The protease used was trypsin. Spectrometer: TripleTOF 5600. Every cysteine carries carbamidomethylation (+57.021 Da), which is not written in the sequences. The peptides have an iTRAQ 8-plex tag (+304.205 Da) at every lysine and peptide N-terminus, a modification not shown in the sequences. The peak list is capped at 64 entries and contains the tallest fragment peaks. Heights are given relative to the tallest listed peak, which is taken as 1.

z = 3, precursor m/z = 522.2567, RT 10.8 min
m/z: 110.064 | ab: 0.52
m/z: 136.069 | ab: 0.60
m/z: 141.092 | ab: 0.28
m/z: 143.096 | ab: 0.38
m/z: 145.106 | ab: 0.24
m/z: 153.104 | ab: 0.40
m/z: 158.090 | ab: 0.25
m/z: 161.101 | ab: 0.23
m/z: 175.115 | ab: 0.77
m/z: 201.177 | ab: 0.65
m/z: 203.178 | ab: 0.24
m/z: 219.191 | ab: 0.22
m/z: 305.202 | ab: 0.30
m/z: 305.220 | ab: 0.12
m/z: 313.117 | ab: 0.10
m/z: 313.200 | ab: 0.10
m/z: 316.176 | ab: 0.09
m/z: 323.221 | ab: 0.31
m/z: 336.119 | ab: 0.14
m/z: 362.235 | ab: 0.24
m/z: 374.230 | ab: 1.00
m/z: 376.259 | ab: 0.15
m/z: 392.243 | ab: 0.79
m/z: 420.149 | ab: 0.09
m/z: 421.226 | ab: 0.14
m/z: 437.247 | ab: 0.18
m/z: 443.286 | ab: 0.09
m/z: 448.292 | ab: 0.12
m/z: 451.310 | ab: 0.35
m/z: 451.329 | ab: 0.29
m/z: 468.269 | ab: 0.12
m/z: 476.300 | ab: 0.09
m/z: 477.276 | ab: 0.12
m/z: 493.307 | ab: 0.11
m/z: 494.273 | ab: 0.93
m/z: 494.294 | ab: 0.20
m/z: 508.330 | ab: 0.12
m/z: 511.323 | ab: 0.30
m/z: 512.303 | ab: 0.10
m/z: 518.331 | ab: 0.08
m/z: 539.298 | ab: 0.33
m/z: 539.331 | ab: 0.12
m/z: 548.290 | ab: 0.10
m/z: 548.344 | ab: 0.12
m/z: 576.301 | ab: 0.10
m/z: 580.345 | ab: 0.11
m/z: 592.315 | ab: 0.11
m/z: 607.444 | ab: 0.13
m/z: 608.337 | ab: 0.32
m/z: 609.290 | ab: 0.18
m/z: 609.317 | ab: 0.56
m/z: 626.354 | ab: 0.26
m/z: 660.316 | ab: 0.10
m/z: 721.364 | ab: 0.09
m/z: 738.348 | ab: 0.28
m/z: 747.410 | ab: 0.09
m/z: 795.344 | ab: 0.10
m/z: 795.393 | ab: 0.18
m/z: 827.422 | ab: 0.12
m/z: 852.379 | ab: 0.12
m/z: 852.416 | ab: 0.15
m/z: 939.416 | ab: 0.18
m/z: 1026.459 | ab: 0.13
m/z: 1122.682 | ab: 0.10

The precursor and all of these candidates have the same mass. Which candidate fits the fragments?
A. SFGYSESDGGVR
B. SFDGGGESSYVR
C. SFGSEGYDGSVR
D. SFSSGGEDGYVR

D: SFSSGGEDGYVR. b and y ions matched to peaks: 2 for A, 3 for B, 2 for C and 10 for D.

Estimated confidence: confident
Interpreted peaks:
437.25	y3
494.27	y4
609.29	y5
738.35	y6
852.38	y8
939.42	y9
1026.46	y10
392.24	b1
626.35	b3
827.42	b6
158.09	y1-NH3
608.34	b3-H2O
511.32	a2
336.12	internal-DGY